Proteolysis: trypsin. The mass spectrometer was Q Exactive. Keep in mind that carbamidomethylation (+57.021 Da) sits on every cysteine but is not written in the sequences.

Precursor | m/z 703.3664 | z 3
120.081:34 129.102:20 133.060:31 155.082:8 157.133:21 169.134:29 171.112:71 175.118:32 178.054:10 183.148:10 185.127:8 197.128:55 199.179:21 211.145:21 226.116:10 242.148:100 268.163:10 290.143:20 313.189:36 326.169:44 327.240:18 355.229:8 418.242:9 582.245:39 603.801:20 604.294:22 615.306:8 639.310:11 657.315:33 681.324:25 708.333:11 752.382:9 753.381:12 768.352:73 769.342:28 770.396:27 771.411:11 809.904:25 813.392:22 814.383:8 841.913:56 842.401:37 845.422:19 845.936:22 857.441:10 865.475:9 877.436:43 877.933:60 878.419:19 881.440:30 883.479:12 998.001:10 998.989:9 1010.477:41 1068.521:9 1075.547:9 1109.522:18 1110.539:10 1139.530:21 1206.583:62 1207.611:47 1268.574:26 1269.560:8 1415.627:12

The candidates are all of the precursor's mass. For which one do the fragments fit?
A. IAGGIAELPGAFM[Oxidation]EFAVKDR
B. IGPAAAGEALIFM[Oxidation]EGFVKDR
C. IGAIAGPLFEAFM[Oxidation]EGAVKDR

Answer: C
b and y ions matched: 8 for A, 6 for B and 14 for C.

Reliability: 0.99
Fragment assignments: 242.15 (b3); 171.11 (b2); 877.93 (y16 2+ isotope); 841.91 (y15 2+); 877.44 (y16 2+); 120.08 (immonium F); 175.12 (y1); 1268.57 (y11); 813.39 (y14 2+); 1139.53 (y10); 290.14 (y2); 327.24 (a4); 708.33 (y12 2+); 226.12 (internal AGP); 998.00 (y19 2+); 857.44 (y8-CH4SO); 268.16 (internal GPL); 1068.52 (y9); 418.24 (y3); 1075.55 (y10-CH4SO); 355.23 (b4)